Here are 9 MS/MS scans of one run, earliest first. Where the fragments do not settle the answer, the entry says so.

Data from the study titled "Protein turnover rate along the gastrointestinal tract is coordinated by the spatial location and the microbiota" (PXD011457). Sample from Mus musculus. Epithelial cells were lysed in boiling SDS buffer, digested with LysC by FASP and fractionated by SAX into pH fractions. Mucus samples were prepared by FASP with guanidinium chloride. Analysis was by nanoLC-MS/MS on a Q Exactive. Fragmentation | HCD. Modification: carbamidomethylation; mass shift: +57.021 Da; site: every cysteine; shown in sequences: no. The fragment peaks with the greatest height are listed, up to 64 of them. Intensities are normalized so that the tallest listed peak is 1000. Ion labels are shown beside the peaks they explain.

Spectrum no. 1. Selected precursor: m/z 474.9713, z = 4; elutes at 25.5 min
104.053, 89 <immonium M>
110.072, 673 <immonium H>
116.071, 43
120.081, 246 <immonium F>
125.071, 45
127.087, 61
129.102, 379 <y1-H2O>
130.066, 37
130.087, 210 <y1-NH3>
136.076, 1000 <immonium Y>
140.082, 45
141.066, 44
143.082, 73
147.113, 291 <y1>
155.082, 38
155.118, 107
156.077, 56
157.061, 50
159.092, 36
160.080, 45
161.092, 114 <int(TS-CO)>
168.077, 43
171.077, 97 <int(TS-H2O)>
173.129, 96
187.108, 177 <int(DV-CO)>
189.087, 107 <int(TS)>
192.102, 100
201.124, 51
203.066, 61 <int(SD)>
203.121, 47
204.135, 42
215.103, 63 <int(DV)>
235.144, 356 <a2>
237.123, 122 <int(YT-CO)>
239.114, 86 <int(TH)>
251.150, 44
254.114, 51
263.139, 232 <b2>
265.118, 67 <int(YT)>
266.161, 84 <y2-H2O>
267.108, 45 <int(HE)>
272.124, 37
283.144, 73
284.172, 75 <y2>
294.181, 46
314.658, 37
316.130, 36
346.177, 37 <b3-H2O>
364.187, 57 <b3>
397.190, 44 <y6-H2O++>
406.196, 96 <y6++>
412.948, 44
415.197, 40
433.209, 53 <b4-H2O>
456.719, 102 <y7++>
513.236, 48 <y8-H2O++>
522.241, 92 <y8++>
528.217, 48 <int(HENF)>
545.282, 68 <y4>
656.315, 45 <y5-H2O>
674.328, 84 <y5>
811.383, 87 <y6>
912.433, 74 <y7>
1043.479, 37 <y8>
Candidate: VYTSTSDVMTHENFHK selected as M+1 (confidence 99%)
Theoretical neutral mass: 1894.8520 Da; Share of listed intensity explained: 79%; Backbone bonds with an ion: 9 of 15; Protein's organism: Mus musculus; Observed mass: 1895.856 Da (M+1 peak)

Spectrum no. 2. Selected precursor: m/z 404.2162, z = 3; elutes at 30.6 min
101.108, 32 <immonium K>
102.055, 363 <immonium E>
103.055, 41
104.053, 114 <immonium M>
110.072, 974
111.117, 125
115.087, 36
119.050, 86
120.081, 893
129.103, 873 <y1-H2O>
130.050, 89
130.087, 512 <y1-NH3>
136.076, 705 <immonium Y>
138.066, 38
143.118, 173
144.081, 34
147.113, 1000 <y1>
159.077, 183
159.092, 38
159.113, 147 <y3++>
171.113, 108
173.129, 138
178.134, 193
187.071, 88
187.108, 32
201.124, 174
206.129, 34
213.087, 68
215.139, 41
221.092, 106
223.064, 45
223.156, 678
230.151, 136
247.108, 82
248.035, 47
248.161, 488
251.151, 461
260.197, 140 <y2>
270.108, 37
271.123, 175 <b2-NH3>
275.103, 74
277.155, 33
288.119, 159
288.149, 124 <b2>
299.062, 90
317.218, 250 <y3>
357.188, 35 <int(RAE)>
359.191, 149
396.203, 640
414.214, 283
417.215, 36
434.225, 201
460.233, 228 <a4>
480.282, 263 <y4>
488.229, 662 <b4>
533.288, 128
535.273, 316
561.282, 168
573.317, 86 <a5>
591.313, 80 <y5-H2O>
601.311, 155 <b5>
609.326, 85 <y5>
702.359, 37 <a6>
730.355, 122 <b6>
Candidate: MRAELEYGLK selected as M+1 (confidence 99%)
Theoretical neutral mass: 1208.6223 Da; Share of listed intensity explained: 44%; Backbone bonds with an ion: 7 of 9; Protein's organism: Mus musculus; Observed mass: 1209.627 Da (M+1 peak)

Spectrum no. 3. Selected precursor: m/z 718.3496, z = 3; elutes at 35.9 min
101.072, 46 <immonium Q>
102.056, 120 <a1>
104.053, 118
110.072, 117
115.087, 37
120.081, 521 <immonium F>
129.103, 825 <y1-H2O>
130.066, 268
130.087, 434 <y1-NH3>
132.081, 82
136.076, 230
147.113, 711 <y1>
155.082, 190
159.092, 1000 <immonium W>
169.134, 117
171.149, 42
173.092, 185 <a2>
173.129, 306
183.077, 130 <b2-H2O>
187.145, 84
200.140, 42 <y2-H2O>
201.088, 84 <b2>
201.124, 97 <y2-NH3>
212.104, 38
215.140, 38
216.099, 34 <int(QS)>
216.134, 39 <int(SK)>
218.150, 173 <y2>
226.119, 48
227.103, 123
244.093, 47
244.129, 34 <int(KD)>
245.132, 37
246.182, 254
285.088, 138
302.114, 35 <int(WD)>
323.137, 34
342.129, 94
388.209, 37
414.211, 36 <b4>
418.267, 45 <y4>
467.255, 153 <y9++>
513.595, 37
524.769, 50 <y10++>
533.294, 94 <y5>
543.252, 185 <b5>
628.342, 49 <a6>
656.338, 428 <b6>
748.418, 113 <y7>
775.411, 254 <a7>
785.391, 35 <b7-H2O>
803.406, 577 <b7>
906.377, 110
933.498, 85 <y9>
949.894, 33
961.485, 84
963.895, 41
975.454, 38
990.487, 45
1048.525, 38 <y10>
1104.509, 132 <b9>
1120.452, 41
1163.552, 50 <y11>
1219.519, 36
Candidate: EARGELFWDDGQSKDTVAK selected as M+1 (confidence 99%)
Theoretical neutral mass: 2151.0233 Da; Share of listed intensity explained: 70%; Backbone bonds with an ion: 13 of 18; Protein's organism: Mus musculus; Observed mass: 2152.027 Da (M+1 peak)

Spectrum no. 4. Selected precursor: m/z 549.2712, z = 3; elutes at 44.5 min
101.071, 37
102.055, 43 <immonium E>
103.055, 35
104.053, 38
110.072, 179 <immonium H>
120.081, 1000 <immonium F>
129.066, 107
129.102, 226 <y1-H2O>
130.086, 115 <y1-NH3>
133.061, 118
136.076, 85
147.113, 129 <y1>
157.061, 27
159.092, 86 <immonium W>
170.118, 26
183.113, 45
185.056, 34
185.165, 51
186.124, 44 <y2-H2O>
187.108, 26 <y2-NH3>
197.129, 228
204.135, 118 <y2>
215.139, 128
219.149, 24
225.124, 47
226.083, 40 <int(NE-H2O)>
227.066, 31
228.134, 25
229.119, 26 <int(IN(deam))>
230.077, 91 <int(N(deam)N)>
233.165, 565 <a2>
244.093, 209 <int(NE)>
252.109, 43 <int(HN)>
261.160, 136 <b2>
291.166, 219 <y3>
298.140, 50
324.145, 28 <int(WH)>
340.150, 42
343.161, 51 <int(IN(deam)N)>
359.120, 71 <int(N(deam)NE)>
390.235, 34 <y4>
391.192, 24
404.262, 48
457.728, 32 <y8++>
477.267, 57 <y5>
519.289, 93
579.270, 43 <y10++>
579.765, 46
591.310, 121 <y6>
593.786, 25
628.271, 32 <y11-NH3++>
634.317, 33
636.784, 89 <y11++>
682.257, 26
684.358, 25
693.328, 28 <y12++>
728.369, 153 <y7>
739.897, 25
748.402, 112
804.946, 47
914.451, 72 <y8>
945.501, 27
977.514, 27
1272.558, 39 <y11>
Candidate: IFIN(deam)NEWHNSVSGK (confidence 65%); IFINN(deam)EWHNSVSGK (confidence 30%)
Localization is not certain.
Protein's organism: Mus musculus; Observed mass: 1644.792 Da

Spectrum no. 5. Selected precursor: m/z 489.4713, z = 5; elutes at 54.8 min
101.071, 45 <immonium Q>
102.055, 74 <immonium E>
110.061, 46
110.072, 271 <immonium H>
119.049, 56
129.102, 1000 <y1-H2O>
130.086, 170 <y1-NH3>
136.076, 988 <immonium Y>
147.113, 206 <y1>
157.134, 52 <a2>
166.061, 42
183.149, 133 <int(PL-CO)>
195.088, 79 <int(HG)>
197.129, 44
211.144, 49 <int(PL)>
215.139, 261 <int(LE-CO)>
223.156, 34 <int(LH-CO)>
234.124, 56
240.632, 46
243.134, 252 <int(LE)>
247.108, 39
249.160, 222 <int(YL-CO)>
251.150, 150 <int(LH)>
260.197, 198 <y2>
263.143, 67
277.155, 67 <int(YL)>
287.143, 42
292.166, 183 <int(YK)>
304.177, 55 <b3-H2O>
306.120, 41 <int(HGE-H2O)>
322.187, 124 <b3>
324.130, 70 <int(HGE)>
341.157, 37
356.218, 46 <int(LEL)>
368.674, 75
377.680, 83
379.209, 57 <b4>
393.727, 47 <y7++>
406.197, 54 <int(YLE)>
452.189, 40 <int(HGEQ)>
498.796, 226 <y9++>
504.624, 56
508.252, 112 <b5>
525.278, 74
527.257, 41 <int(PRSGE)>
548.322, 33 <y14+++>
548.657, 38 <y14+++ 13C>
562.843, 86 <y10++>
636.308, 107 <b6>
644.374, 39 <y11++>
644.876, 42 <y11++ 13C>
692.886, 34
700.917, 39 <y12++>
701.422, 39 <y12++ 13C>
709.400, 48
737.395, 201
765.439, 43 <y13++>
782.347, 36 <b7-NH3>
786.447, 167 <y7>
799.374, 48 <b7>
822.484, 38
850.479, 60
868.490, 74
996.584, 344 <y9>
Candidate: ALHGEQYLELYKPLPRSGELK selected as M+2 (confidence 99%)
Theoretical neutral mass: 2440.3114 Da; Share of listed intensity explained: 84%; Backbone bonds with an ion: 13 of 20; Protein's organism: Mus musculus; Observed mass: 2442.320 Da (M+2 peak)

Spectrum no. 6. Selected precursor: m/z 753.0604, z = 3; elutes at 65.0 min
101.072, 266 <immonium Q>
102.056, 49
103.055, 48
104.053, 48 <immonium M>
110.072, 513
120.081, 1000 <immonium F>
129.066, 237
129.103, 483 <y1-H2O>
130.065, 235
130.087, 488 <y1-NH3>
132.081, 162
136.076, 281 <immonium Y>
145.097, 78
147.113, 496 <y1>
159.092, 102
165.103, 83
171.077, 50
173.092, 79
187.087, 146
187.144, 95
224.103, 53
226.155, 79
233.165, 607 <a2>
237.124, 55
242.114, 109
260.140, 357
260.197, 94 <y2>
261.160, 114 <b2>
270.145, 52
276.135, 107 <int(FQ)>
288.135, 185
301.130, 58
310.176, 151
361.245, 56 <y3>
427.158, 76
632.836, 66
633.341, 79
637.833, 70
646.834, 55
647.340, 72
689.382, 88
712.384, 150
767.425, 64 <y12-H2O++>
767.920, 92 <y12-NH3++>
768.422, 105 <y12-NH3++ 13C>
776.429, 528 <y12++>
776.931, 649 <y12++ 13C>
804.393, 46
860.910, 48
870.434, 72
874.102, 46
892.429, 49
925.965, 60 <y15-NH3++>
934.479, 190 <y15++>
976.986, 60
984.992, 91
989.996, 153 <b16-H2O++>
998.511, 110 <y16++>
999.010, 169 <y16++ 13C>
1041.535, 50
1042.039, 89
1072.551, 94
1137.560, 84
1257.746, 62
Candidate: LFQSNDPTLRRMCYLTIK selected as M+1 (confidence 90%)
Theoretical neutral mass: 2255.1555 Da; Share of listed intensity explained: 58%; Backbone bonds with an ion: 6 of 17; Protein's organism: Mus musculus; Observed mass: 2256.159 Da (M+1 peak)

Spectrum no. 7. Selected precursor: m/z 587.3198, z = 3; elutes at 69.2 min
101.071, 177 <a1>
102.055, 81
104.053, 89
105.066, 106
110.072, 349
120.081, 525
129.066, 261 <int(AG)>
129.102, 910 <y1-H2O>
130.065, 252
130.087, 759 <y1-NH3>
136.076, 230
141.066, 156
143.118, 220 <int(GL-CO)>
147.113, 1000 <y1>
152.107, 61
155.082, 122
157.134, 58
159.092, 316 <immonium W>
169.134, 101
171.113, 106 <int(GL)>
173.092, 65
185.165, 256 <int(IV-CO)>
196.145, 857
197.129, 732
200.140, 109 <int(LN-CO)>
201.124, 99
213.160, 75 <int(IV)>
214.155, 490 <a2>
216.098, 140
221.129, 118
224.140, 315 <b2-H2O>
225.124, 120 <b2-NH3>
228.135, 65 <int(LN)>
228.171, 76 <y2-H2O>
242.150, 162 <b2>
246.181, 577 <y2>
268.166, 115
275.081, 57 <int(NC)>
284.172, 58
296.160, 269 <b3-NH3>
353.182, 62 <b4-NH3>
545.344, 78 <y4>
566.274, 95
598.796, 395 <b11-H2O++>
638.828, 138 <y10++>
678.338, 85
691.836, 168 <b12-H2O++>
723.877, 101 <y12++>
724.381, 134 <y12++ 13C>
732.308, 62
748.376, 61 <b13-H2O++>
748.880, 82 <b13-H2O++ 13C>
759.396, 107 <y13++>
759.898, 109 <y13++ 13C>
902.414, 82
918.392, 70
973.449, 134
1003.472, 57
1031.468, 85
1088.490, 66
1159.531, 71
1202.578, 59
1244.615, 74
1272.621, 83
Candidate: QLAGLNCSVRDWIVK selected as M+1 (confidence 90%)
Theoretical neutral mass: 1757.9247 Da; Share of listed intensity explained: 59%; Backbone bonds with an ion: 6 of 14; Protein's organism: Mus musculus; Observed mass: 1758.938 Da (M+1 peak)

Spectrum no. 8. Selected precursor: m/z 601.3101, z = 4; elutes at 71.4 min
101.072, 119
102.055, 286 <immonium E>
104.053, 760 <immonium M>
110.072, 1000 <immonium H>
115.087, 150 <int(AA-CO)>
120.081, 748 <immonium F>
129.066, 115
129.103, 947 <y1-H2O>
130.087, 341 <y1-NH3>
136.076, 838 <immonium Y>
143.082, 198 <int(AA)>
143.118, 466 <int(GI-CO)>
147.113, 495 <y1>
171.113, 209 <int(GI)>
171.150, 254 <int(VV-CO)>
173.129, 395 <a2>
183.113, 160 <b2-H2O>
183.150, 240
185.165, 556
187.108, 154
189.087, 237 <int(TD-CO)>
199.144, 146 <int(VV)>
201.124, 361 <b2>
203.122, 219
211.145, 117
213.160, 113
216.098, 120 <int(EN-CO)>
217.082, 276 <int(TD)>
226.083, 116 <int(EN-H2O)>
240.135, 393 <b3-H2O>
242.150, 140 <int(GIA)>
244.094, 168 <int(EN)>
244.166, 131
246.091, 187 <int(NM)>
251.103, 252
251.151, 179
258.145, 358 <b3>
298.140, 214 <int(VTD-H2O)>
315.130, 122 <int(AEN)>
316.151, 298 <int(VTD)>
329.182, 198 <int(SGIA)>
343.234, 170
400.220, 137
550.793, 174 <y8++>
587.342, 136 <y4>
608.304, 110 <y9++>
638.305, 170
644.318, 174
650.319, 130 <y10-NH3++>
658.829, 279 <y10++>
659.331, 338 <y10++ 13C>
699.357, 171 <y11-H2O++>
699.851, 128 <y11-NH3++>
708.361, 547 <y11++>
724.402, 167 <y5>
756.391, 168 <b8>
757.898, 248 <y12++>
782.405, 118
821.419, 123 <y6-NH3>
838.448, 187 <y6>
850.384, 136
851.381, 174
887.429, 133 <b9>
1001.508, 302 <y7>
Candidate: LSGIAAENMVVTDVYNHRFHK selected as M+1 (confidence 99%)
Theoretical neutral mass: 2400.2008 Da; Share of listed intensity explained: 81%; Backbone bonds with an ion: 13 of 20; Protein's organism: Mus musculus; Observed mass: 2401.211 Da (M+1 peak)

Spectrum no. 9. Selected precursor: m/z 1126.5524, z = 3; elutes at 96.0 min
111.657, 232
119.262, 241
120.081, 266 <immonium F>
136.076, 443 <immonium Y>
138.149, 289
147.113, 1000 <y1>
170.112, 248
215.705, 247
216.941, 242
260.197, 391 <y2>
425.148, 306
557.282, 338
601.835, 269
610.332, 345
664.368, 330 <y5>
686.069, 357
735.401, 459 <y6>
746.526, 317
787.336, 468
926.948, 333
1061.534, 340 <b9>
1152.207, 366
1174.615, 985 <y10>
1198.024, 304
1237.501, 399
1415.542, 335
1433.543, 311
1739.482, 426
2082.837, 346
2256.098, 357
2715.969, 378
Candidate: FSVTQNRLDVSTLQSTYM(ox)N(deam)PDNLAFQEIK selected as M+1 (confidence 45%); FSVTQNRLDVSTLQ(deam)STYM(ox)NPDNLAFQEIK selected as M+1 (confidence 10%); something else (confidence 45%)
Observed mass: 3376.635 Da (M+1 peak)